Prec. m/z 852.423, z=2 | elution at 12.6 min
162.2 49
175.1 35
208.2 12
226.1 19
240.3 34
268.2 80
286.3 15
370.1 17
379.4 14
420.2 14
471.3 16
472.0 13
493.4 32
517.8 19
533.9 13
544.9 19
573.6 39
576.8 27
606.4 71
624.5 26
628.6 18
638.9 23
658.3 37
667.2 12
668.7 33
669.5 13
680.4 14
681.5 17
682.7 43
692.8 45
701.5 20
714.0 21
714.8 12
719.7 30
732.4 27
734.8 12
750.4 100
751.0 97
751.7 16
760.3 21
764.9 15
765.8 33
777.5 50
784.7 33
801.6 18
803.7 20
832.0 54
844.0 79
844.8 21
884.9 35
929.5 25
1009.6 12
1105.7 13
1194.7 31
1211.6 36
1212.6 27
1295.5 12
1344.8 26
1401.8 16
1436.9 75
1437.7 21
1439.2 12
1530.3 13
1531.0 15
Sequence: (pyro)-QRPQPGQQQGQQGQR
ID confidence: very high, 99%
Other contenders: none found
Modifications: cyclisation to pyroglutamate on the N-terminus
Molecular formula: C68H110N28O24
Share of listed intensity explained: 31%
Cleavages seen: 8 of 14
Neutral mass: 1702.831 Da
Residues the ladder does not order: Q1-R2, P3-Q4, P5-Q7, Q9-G10
Labelled peaks:
y1	175.1
a2	240.3
b2	268.2
y2-NH3	286.3
y4-NH3	471.3
b4	493.4
b10^2	544.9
y11^2	606.4
b13^2	701.5
b14^2	765.8
y7	801.6
y8	929.5
y11	1211.6
y11 isotope	1212.6
b12	1344.8
b13	1401.8
y13	1436.9

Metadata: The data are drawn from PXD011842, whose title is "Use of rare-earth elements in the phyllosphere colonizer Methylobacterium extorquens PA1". The sample material stems from Methylorubrum extorquens PA1. Experimental condition: strain: PA1; material: bacterial cells. The proteins had been digested by trypsin. Tandem mass spectra were obtained on Orbitrap Fusion by means of HCD fragmentation. Fragment m/z values are accurate only to about 0.5.